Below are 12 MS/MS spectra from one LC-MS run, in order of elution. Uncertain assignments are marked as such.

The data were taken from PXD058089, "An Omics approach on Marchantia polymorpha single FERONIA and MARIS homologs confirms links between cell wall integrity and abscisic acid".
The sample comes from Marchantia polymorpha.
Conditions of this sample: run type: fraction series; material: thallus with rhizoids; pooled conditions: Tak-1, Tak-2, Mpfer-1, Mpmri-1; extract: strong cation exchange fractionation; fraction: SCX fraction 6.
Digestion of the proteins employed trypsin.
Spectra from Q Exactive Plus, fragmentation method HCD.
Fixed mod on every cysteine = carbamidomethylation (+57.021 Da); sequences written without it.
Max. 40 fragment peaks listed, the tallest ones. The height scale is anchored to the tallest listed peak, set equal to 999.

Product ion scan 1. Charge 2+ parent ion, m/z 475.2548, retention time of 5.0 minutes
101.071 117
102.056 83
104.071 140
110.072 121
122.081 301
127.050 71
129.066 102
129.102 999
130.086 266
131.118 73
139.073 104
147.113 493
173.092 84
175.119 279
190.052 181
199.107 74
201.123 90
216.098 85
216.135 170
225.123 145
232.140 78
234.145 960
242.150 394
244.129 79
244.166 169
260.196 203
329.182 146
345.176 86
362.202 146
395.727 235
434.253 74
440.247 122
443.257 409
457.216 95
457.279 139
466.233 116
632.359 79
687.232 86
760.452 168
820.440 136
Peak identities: 147.113: y1 +K; 260.196: y2 +L; 632.359: y5 +DKE; 760.452: y6 +K; 190.052: b1 +(+42.01)-M(+15.99); 129.102: y1-H2O; 130.086: y1-NH3; 443.257: p-CH4SO++; 102.056: Imm-E
Sequence: (+42.01)-M(+15.99)KDKELK (75%)

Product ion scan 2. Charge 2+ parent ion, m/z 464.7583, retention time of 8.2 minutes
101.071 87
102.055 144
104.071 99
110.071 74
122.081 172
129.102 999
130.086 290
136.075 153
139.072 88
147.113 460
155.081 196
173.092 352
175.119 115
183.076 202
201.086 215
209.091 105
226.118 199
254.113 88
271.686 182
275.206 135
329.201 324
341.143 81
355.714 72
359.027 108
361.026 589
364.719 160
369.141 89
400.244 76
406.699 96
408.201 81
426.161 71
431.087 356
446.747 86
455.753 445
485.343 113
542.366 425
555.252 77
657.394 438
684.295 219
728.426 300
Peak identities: 147.113: y1 +K; 275.206: y2 +K; 657.394: y6; 329.201: y6++; 728.426: y7 +A; 364.719: y7++; 400.244: y8++ +A; 201.086: b2 +EA; 129.102: y1-H2O; 130.086: y1-NH3; 355.714: y7-H2O++; 183.076: b2-H2O; 254.113: b3-H2O; 102.055: a1; 173.092: a2; 455.753: p-H2O++
Sequence: EAAEGVPKK (85%)
Theoretical neutral mass: 927.5025 Da
Backbone bonds with an ion: 5 of 8

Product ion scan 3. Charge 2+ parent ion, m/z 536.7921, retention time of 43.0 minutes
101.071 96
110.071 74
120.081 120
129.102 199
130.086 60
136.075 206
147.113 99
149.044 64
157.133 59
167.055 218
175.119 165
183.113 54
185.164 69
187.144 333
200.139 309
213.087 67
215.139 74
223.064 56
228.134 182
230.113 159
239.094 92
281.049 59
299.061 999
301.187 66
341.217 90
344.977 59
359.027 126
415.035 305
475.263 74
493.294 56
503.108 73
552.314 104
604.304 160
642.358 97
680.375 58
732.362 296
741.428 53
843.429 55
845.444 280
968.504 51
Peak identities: 175.119: y1 +R; 475.263: y4 +TAQ; 604.304: y5 +E; 732.362: y6 +Q; 845.444: y7 +L; 228.134: b2 +NL; 341.217: b3 +L; 200.139: a2; 101.071: Imm-Q
Sequence: NLLQETAQR (90%)
Theoretical neutral mass: 1071.5673 Da
Backbone bonds with an ion: 5 of 8

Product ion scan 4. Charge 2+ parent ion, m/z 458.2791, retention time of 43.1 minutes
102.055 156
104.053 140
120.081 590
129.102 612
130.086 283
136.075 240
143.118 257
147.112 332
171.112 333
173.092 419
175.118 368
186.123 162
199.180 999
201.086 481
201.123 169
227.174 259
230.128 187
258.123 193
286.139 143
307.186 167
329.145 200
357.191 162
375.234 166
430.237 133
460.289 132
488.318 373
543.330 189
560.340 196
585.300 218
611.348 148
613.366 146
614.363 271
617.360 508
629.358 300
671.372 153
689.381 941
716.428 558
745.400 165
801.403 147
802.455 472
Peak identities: 147.112: y1 +K; 560.340: y5; 689.381: y6 +E; 227.174: b2 +LL; 129.102: y1-H2O; 130.086: y1-NH3; 671.372: y6-H2O; 199.180: a2; 329.145: internal EAQ; 102.055: Imm-E
Sequence: LLEAQITK (80%)

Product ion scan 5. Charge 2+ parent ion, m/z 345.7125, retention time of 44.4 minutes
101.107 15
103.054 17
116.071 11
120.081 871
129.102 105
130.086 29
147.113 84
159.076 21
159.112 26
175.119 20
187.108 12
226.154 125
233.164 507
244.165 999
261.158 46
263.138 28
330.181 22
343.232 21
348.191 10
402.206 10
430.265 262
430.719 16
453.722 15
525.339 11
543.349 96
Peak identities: 147.113: y1 +K; 261.158: y3 +GG; 348.191: y4 +S; 343.232: b3 +TLK; 430.265: b4 +S; 129.102: y1-H2O; 130.086: y1-NH3; 187.108: y2-NH3; 330.181: y4-H2O; 101.107: Imm-K
Sequence: TLKSGGK (40%)

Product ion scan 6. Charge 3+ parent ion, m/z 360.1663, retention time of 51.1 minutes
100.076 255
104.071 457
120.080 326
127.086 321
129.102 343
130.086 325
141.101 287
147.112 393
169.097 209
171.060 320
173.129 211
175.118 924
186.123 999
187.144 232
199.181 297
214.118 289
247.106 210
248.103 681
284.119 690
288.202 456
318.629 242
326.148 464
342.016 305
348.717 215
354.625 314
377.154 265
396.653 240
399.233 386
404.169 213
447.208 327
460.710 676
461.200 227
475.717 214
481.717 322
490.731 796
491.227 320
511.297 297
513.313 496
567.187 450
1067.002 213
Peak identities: no ion series assigned
Sequence: unidentified

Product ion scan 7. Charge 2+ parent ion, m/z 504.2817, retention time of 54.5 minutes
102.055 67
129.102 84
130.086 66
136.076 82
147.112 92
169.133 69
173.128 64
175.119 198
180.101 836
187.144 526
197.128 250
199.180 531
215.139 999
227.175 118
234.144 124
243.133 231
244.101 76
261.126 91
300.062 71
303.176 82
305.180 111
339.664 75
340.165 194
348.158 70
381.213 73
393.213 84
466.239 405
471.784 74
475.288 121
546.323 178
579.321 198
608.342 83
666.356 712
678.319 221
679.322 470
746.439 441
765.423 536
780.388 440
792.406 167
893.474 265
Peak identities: 175.119: y1 +R; 303.176: y2 +Q; 466.239: y3 +Y; 579.321: y4 +L; 666.356: y5 +S; 765.423: y6 +V; 243.133: b2 +EI; 102.055: a1; 215.139: a2; 136.076: Imm-Y
Sequence: EIVSLYQR (95%)
Theoretical neutral mass: 1006.5447 Da
Backbone bonds with an ion: 6 of 7

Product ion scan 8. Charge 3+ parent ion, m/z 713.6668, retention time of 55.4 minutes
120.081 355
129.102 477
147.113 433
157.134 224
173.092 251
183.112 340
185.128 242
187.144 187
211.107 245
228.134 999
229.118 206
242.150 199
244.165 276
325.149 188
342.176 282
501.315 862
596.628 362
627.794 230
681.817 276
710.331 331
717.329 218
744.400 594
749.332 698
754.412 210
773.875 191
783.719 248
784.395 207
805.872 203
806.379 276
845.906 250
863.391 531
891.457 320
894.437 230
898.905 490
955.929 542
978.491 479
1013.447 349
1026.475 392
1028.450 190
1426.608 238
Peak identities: no ion series assigned
Sequence: no reliable match

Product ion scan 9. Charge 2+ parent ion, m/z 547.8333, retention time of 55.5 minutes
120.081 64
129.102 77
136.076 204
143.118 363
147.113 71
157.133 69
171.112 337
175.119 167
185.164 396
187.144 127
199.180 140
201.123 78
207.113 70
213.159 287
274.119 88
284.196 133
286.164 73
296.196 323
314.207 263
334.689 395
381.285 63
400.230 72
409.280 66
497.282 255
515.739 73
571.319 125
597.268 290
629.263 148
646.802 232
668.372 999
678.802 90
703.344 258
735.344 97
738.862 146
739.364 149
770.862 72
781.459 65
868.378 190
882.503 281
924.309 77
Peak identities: 175.119: y1 +R; 571.319: y5; 286.164: y5++; 668.372: y6 +P; 334.689: y6++; 781.459: y7 +L; 882.503: y8 +T; 213.159: b2 +LV; 314.207: b3 +T; 296.196: b3-H2O; 409.280: b4-H2O; 185.164: a2; 201.123: internal VT
Sequence: LVTLPPPTTR (90%)
Theoretical neutral mass: 1093.6495 Da
Backbone bonds with an ion: 5 of 9

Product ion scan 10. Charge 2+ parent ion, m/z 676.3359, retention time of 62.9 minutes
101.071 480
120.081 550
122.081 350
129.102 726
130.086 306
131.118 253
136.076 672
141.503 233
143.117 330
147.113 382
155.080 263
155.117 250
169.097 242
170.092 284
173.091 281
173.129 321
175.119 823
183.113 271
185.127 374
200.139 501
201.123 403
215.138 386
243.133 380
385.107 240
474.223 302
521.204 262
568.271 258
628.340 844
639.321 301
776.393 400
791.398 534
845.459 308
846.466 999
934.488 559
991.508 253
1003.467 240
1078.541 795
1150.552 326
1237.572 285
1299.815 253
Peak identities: 175.119: y1 +R; 628.340: y5; 791.398: y6 +Y; 991.508: y8 +SL; 1078.541: y9 +S; 934.488: b8; 136.076: Imm-Y
Sequence: LCSSLYPINER (85%)
Theoretical neutral mass: 1350.6602 Da
Backbone bonds with an ion: 6 of 10

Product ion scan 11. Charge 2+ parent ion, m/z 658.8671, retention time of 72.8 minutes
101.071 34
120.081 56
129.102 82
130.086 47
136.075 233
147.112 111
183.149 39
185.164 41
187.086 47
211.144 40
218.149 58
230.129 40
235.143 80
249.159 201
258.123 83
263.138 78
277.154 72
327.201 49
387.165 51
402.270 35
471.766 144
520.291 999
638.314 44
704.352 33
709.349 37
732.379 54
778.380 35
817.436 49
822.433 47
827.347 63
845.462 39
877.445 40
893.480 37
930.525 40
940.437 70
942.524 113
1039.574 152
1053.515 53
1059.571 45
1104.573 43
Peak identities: 147.112: y1 +K; 218.149: y2 +A; 778.380: y7; 877.445: y8 +V; 1104.573: y10 +NL; 327.201: b3 +IVN; 129.102: y1-H2O; 130.086: y1-NH3; 185.164: a2; 101.071: Imm-Q
Sequence: IVNLVETAQMAK (90%)
Theoretical neutral mass: 1315.7170 Da
Backbone bonds with an ion: 6 of 11

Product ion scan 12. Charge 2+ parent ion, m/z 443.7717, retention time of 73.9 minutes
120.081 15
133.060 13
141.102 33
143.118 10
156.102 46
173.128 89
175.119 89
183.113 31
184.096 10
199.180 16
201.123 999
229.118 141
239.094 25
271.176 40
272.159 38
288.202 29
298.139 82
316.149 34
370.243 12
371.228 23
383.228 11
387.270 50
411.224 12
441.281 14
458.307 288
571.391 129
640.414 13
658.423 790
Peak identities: 175.119: y1 +R; 288.202: y2 +I; 387.270: y3 +V; 458.307: y4 +A; 571.391: y5 +I; 658.423: y6 +S; 229.118: b2 +DI; 316.149: b3 +S; 271.176: y2-NH3; 370.243: y3-NH3; 441.281: y4-NH3; 640.414: y6-H2O; 298.139: b3-H2O; 411.224: b4-H2O; 201.123: a2; 272.159: internal SIA; 371.228: internal SIAV
Sequence: DISIAVIR (98%)
Theoretical neutral mass: 885.5284 Da
Backbone bonds with an ion: 6 of 7